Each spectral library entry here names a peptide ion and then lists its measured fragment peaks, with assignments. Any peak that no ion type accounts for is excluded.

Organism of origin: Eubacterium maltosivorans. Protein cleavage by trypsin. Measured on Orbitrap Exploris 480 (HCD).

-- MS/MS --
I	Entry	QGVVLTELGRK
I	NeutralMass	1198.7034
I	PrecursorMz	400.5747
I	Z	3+
  101.07  19 = a1+
  102.06  22 = E immonium
  292.68  30 = y5-H2O++
  352.21  43 = y6++
  360.23  29 = y3+
  366.21  38 = b4-H2O+
  408.75  50 = y7++
  458.28  28 = y8++
  473.32  61 = y4+
  479.30  30 = b5-H2O+
  580.35  19 = b6-H2O+
  602.36  89 = y5+
  703.41  100 = y6+
P(correct): 99%